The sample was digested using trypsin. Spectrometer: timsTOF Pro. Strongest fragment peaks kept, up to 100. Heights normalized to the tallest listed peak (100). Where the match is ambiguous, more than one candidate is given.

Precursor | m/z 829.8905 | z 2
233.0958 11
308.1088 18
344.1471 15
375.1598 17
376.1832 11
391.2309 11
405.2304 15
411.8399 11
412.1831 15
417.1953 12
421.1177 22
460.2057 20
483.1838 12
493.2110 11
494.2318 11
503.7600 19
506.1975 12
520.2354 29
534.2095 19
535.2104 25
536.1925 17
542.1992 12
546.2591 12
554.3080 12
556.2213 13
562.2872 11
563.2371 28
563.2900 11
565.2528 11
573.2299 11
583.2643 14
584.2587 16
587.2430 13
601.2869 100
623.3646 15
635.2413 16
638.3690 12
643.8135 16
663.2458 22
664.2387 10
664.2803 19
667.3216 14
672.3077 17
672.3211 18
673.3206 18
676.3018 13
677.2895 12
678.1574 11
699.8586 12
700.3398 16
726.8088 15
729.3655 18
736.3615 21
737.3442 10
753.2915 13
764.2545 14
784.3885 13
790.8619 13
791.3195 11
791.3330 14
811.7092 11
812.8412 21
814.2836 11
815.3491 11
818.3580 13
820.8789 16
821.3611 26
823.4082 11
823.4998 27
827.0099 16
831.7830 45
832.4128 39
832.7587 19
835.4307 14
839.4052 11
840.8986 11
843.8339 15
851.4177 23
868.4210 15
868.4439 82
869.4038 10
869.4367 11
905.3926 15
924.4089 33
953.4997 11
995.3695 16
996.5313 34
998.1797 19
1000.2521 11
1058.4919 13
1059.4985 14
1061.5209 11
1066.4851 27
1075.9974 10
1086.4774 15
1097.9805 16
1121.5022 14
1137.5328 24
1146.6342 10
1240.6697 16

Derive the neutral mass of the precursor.
1657.766 Da. Working: subtract the proton mass 1.00728 from the m/z, then multiply by 2.

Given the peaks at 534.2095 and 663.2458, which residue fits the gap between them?
A residue mass of 129.0426, that of glutamate (E), matches the observed gap of 129.0363.

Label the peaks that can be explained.
601.2869 -> y5, 868.4439 -> y8, 996.5313 -> y9, 821.3611 -> precursor-NH3(2+), 1137.5328 -> b10-H2O, 851.4177 -> y8-NH3, 663.2458 -> b5, 421.1177 -> b3, 534.2095 -> b4, 672.3211 -> y6, 584.2587 -> y5-NH3, 820.8789 -> precursor-H2O(2+), 791.3330 -> b6, 1059.4985 -> b9 isotope, 1058.4919 -> b9, 699.8586 -> y12(2+), 494.2318 -> b8(2+), 563.2900 -> y10(2+), 376.1832 -> y3, 233.0958 -> a2

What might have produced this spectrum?
MEC(+57.02)LEKPVAPQNDK [0.99]